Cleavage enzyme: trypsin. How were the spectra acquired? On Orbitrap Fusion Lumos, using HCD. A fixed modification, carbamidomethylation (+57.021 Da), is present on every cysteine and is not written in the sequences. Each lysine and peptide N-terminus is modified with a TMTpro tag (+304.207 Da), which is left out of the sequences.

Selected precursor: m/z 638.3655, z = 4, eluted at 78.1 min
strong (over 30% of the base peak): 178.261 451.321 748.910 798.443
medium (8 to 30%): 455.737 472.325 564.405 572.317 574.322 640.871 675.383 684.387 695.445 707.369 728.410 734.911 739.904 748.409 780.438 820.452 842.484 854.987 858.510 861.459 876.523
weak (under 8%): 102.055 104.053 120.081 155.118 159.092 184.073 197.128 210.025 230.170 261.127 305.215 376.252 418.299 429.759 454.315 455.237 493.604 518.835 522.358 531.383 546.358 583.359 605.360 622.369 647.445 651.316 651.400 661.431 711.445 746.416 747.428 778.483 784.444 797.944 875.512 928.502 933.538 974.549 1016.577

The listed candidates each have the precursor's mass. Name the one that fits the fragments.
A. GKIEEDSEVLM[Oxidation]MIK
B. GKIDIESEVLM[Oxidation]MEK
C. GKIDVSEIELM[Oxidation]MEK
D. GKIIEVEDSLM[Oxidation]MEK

GKIEEDSEVLM[Oxidation]MIK, listed as A.

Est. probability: 90%
Not ruled out: GKIEEDSEVLMM[Oxidation]IK 10%
Explained peaks (top candidate): 102.055 immonium E; 104.053 immonium M; 261.127 LM[Oxidation] internal; 305.215 cleaved tag; 451.321 y1; 454.315 b3 2+; 518.835 b4 2+; 564.405 y2; 583.359 b5 2+; 622.369 prec-CH4SO 4+; 640.871 b6 2+; 675.383 b7-H2O 2+; 684.387 b7 2+; 695.445 y3; 739.904 b8-H2O 2+; 748.910 b8 2+; 778.483 y4-CH4SO; 798.443 b9 2+; 842.484 y4; 854.987 b10 2+; 928.502 b11 2+